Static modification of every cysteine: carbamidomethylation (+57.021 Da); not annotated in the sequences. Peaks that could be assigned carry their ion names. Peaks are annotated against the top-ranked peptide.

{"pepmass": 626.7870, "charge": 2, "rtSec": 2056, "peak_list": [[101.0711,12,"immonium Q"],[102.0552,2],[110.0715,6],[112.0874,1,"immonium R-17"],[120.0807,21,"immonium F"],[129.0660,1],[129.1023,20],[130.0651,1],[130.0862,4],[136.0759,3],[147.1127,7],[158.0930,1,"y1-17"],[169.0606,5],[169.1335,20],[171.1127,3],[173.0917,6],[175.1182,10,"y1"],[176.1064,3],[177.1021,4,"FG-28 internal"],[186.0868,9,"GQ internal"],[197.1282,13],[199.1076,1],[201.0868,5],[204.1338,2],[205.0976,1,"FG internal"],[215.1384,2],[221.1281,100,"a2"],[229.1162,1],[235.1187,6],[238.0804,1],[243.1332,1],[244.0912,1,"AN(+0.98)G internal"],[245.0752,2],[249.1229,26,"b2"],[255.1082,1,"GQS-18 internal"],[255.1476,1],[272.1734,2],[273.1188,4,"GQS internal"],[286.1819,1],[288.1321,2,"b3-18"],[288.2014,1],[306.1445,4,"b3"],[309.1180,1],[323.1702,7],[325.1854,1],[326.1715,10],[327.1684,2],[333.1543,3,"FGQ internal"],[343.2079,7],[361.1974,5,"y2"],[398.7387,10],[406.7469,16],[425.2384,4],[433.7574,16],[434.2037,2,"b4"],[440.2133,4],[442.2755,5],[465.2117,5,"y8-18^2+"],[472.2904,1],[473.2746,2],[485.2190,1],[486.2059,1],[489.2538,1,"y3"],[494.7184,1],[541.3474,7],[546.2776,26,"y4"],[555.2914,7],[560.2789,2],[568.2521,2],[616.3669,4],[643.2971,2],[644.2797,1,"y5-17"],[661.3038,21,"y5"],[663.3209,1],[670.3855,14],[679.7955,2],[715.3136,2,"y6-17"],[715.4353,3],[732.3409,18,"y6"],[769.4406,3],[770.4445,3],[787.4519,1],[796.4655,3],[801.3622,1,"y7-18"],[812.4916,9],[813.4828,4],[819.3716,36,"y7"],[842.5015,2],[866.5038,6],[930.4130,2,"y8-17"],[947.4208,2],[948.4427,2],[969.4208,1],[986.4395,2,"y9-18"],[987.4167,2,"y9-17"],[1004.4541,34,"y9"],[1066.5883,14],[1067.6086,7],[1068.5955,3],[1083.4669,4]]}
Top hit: TFGQSAN(+0.98)GQWR
Match probability: 99%
PTMs: deamidation on N7
Chemical formula: C54H77N17O18
Explained intensity: 53%
Backbone bonds with an ion: 9 of 10
Protein match: Sentrin-specific protease 1 (SENP1, Q9P0U3)
Taxon: Homo sapiens
Measured neutral mass: 1251.559 Da

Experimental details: Sample from Homo sapiens. The sample: method: label-free. Peptides were produced with trypsin as the protease. Fragmentation | HCD.